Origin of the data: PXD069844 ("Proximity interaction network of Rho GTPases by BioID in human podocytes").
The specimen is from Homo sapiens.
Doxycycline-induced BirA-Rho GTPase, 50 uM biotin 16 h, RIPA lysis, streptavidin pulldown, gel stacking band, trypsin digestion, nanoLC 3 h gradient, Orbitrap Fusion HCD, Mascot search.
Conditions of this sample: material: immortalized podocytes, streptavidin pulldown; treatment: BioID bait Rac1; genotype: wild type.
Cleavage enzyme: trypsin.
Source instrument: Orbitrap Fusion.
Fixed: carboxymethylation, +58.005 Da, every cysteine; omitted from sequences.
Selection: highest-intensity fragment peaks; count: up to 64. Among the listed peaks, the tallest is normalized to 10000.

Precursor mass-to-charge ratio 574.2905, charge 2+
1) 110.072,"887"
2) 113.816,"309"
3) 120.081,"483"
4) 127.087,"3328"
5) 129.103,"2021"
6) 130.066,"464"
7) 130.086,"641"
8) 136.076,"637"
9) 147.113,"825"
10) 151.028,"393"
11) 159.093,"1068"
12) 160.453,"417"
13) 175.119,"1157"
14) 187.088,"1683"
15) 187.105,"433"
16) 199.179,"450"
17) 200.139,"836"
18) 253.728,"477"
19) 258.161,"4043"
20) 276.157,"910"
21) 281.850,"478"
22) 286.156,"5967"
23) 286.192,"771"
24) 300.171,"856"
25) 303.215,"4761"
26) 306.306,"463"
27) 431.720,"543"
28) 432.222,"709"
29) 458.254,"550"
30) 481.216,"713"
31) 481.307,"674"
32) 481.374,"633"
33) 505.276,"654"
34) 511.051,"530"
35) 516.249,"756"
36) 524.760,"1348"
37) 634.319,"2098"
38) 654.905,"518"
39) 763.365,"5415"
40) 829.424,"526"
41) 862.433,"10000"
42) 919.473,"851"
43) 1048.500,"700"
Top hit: VWVEESDKR
Reliability: 99%
Formula: C50H78N14O17 | Theoretical neutral mass: 1146.5669 Da | Share of listed intensity explained: 62% | Bond coverage: 7 of 8 | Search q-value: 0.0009 | Taxon: Homo sapiens | Neutral mass: 1146.566 Da | Cleavage: one end was not made by the enzyme | Residues whose order the peaks leave open: S6-D7
Annotation: 175.119 (y1); 303.215 (y2); 505.276 (y4); 634.319 (y5); 763.365 (y6); 862.433 (y7); 431.720 (y7^2+); 524.760 (y8^2+); 286.156 (b2); 286.192 (y2-17); 516.249 (y8-17^2+); 258.161 (a2); 159.093 (Imm-W)